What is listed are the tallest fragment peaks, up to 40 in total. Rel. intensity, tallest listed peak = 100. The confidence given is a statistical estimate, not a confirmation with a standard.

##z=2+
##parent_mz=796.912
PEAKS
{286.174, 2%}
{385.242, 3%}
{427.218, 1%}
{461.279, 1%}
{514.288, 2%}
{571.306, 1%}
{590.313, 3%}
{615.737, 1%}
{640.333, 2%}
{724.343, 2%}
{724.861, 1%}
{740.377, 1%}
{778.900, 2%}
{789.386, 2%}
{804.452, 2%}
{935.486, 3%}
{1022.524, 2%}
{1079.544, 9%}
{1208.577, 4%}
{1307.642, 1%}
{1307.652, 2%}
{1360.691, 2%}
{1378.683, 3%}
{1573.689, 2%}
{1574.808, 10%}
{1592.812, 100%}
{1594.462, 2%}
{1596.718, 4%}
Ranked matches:
#1 LTAVEGSMK(+86.04)ENISK 0.90
Modifications: hydroxyisobutyrylation on K9 | Chemical formula: C67H117N17O25S | Theoretical neutral mass: 1591.8127 Da | Backbone bonds with an ion: 10 of 13 | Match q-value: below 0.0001 | Protein: Enhancer of mRNA-decapping protein 4 (Edc4, Q3UJB9) | Location: 1079-1092 | Observed mass: 1591.809 Da | Order not shown by the fragments: N11-K14
Ion assignments: b_3 at 286.174; b_4 at 385.242; y_4 at 461.279; b_5 at 514.288; b_6 at 571.306; y_5 at 590.313; b_7-H2O at 640.333; y_13²⁺ at 740.377; b_8 at 789.386; y_6 at 804.452; y_7 at 935.486; y_8 at 1022.524; y_9 at 1079.544; y_10 at 1208.577; y_11 at 1307.652; y_12-H2O at 1360.691; y_12 at 1378.683; p at 1592.812

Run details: The sample is from Mus musculus. Experimental condition: material: kidney. Protease used: trypsin. The spectra were recorded on timsTOF Pro. The software merged each recognised isotope cluster into one peak at charge 1.